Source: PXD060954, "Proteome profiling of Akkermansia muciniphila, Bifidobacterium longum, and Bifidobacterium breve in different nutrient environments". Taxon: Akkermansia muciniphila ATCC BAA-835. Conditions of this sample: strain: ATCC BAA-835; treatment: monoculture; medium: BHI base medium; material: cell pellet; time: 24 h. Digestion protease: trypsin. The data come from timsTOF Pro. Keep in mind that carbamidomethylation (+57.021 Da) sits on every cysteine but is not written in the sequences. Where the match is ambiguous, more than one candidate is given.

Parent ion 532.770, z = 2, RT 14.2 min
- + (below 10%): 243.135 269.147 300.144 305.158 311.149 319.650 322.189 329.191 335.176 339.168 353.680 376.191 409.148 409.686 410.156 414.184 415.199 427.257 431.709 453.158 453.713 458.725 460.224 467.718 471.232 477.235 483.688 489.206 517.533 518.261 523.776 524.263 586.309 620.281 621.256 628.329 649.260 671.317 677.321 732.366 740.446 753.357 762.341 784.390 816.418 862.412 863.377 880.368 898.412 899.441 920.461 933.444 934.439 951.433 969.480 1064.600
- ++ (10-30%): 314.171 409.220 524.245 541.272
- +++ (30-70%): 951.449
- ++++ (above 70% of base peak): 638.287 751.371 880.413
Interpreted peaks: 880.413 (y7); 751.371 (y6); 638.287 (y5); 951.449 (y8); 314.171 (b3); 524.245 (y4); 409.220 (y3); 862.412 (y7-H2O); 621.256 (y5-NH3); 322.189 (y2); 524.263 (precursor-NH3²⁺); 431.709 (y7-H2O²⁺); 934.439 (y8-NH3); 427.257 (b4); 467.718 (y8-NH3²⁺); 863.377 (y7-NH3); 523.776 (precursor-H2O²⁺); 376.191 (y6²⁺); 933.444 (y8-H2O); 305.158 (y2-NH3); 319.650 (y5²⁺); 620.281 (y5-H2O); 243.135 (internal EL)
Peptide call: IAELNDSFR
Confidence: 0.99
Elemental formula: C46H73N13O16
Matched intensity: 77%
Backbone bonds with an ion: 7 of 8
Protein match: Biosynthetic arginine decarboxylase (speA, B2UM33)
Organism: Akkermansia muciniphila